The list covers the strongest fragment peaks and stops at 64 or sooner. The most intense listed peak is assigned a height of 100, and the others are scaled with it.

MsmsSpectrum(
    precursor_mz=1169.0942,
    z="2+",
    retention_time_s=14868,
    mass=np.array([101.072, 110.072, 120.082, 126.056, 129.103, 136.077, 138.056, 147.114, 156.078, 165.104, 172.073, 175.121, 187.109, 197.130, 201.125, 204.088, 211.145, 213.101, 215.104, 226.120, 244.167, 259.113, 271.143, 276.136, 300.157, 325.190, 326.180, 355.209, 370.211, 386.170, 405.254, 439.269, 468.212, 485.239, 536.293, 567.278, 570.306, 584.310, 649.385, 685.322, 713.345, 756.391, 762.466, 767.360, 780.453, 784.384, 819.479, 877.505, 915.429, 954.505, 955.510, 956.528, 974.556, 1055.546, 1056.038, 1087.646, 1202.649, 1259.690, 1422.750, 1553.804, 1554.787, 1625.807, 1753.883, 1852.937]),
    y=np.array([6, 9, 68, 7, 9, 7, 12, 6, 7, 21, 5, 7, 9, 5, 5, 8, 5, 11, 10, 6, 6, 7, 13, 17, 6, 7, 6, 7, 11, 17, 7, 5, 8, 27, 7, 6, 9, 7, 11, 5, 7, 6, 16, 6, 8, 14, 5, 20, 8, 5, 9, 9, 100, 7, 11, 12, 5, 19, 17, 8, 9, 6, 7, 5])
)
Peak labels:
156.08: y1 +H
213.10: y2 +G
326.18: y3 +I
439.27: y4 +L
570.31: y5 +M
780.45: y7 +PI
877.51: y8 +P
974.56: y9 +P
1087.65: y10 +L
1202.65: y11 +D
1259.69: y12 +G
1422.75: y13 +Y
1553.80: y14 +M
1753.88: y16 +EA
1852.94: y17 +V
215.10: b2 +DV
386.17: b4 +GN
485.24: b5 +V
584.31: b6 +V
713.35: b7 +E
784.38: b8 +A
915.43: b9 +M
468.21: b5-NH3
567.28: b6-NH3
767.36: b8-NH3
187.11: a2
756.39: a8
172.07: internal-GN
211.15: internal-LP
271.14: internal-VGN
300.16: internal-VEA
370.21: internal-VGNV
405.25: internal-LPPP
536.29: internal-PPPIM
110.07: imm H
136.08: imm Y
Ranked matches:
1. DVGNVVEAMYGDLPPPIMLIGH - 99%
Formula: C105H165N25O31S2 | Monoisotopic mass: 2336.1545 Da | Error: +8.3 ppm | Matched intensity: 59% | Bonds covered: 18 of 21

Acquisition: Sample species: Homo sapiens. The sample: material: cell line; strain: IOSE397. Peptides were fragmented with HCD.